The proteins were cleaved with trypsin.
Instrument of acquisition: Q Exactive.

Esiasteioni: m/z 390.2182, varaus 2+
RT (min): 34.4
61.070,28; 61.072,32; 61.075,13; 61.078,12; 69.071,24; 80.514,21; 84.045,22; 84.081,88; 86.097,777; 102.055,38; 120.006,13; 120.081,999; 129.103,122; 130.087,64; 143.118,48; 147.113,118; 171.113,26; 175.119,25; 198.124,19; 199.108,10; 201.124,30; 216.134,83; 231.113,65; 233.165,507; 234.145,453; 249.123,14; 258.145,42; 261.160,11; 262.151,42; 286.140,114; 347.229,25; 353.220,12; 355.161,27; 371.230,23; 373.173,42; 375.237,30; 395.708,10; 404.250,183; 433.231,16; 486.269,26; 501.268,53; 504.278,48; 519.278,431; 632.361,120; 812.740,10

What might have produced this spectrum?
FIDGISK
Confidence: 0.99

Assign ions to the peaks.
y1 147.113
y2 234.145
y3 347.229
y4 404.250
y5 519.278
y6 632.361
b2 261.160
y1-H2O 129.103
y1-NH3 130.087
y2-H2O 216.134
y5-H2O 501.268
a2 233.165
int(GI-CO) 143.118
int(GI) 171.113
int(IS) 201.124
int(GIS) 258.145
int(IDG) 286.140
int(DGIS) 373.173
imm(K-NH3) 84.081
imm(L/I) 86.097
imm(F) 120.081

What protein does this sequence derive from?
Large ribosomal subunit protein bL20 (rplT, A0A0B7H092, Treponema phagedenis), residues 79 to 85.

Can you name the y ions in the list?
y1, y2, y3, y4, y5 and y6.